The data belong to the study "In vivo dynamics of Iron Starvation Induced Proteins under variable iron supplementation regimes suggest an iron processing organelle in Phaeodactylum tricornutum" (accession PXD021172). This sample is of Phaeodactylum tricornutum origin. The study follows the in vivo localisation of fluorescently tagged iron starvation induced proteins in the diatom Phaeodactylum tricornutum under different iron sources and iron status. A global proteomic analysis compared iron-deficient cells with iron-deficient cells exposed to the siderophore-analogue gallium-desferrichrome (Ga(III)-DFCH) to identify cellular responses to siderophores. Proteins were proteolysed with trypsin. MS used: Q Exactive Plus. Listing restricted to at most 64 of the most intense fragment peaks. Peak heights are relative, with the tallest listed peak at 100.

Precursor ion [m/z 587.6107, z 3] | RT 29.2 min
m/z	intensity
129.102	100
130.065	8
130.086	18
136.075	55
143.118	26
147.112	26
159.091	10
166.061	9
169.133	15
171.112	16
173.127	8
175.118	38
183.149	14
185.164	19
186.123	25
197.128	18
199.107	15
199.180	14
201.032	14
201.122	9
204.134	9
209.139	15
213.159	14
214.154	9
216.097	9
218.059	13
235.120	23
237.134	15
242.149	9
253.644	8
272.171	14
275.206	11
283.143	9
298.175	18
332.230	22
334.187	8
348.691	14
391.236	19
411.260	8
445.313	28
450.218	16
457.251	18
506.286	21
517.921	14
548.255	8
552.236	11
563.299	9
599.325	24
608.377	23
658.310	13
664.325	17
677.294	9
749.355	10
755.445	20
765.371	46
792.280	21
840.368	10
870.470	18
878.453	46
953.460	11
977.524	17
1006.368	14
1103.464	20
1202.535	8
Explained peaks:
* 147.112 = y1
* 275.206 = y2
* 332.230 = y3
* 445.313 = y4
* 608.377 = y5
* 755.445 = y6
* 870.470 = y7
* 218.059 = b2
* 792.280 = b7
* 1006.368 = b9
* 129.102 = y1-H2O
* 130.086 = y1-NH3
* 136.075 = imm(Y)
Likeliest peptide: GC[+57.0215]DSKEDVDFYLGKK
Confidence in the match: secure
Error: +0.9 ppm; Cleavages seen: 9 of 14; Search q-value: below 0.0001; Stretches of unproven order: G1-C2, D3-D7
Likely also present: TPVLTSSSIDR (2+, m/z 588.32): y1 175.118, b2 199.107, b3 298.175, b4 411.260, y6 664.325, y7 765.371, y8 878.453, y9 977.524